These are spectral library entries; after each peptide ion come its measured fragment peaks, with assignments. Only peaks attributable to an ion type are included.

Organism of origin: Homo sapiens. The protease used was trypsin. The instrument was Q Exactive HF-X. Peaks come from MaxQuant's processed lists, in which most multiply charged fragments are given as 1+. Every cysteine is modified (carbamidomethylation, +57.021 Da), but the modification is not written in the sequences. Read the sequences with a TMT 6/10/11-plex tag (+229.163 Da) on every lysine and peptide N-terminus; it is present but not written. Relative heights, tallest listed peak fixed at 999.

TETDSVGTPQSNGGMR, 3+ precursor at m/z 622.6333
158.093 51 y1-NH3
175.119 210 y1
230.171 999 whole tag
331.219 44 b1
460.262 76 b2
676.337 372 b4
732.310 67 y7-NH3
745.359 141 b5-H2O
749.338 145 y7
763.370 336 b5
834.443 48 a6
846.391 246 y8
862.440 75 b6
919.460 114 b7
1004.459 52 y10
Probability: 99%

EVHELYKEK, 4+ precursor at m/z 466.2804
102.055 121 immonium E
110.072 999 immonium H
136.076 138 immonium Y
230.171 730 whole tag
267.110 24 internal HE
331.219 117 a1
359.214 581 b1
376.277 190 y1
430.287 223 a2
458.283 758 b2
487.309 36 y2-H2O
505.319 156 y2
567.347 596 a3
595.342 668 b3
696.390 90 a4
724.385 334 b4
837.468 24 b5
862.579 208 y3
1025.643 498 y4
1138.727 367 y5
1249.760 64 y6-H2O
1267.769 271 y6
Probability: 99%